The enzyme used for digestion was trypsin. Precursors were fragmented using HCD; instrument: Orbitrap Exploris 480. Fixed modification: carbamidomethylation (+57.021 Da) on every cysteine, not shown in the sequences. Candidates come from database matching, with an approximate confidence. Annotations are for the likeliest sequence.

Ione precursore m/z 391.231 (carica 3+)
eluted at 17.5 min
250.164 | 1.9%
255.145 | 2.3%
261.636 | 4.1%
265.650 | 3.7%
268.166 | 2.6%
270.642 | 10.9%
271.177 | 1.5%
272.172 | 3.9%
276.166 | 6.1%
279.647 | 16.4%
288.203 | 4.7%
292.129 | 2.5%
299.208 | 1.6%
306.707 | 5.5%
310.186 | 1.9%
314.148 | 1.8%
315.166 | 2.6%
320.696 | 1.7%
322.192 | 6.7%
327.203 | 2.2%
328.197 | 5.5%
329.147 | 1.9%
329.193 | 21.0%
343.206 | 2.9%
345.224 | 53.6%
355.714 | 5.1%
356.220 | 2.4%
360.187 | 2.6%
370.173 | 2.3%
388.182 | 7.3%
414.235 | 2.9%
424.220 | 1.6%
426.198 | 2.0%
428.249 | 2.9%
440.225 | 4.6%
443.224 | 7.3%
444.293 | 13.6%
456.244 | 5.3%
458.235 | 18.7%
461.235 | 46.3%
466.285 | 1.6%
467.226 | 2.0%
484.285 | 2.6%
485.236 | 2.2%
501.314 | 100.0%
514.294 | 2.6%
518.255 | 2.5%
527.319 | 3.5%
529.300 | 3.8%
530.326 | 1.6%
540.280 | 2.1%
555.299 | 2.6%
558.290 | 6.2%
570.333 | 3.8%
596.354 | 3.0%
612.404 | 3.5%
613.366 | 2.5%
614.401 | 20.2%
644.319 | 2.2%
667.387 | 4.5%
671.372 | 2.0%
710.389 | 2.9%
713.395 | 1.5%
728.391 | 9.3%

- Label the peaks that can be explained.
  288.203 = y2; 345.224 = y3; 444.293 = y4; 501.314 = y5; 614.401 = y6; 461.235 = b5; 558.290 = b6; 279.647 = b6^2; 671.372 = b7; 728.391 = b8; 414.235 = b9^2; 271.177 = y2-17; 328.197 = y3-17; 484.285 = y5-17; 443.224 = b5-18; 540.280 = b6-18; 270.642 = b6-18^2; 710.389 = b8-18; 268.166 = int. GPL; 327.203 = int. LGVG; 329.147 = int. SSGP; 360.187 = int. KSSG

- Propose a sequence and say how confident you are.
  TKSSGPLGVGLR 99%
Likely co-fragmented peptide: VKGELWEGPR (3+), giving 272.172 = y2; 329.193 = y3; 458.235 = y4; 527.319 = b5; 644.319 = y5; 713.395 = b6